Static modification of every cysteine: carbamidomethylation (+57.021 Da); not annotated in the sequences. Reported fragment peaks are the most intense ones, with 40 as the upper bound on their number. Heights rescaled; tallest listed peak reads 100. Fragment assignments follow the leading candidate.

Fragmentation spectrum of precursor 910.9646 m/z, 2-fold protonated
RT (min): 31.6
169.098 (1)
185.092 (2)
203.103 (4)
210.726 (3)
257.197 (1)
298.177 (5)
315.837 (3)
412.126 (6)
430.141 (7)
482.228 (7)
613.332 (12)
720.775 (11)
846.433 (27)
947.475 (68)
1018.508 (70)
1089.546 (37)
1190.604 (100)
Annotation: 1190.60 y11, 1018.51 y9, 947.48 y8, 1089.55 y10, 846.43 y7, 613.33 y5-NH3, 298.18 b3-H2O, 203.10 b2, 185.09 b2-H2O
Peptide: TTLDSLTAATSENQQLK (probable)
Formula: C75H129N21O31; Error: -0.9 ppm; Explained intensity: 89%; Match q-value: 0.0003; Protein: Uncharacterized protein (CHLRE_03g196900v5, A8IWT7); Protein positions: 177-193; Taxon: Chlamydomonas reinhardtii; Measured neutral mass: 1819.915 Da

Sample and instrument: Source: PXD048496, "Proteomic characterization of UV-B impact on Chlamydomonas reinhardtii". The sample under study is from Chlamydomonas reinhardtii. The sample: material: cells, membrane-enriched pellet; treatment: UV-B; time: 16 h; medium: High Salt Medium. The protease here was trypsin. These spectra were measured on Q Exactive HF.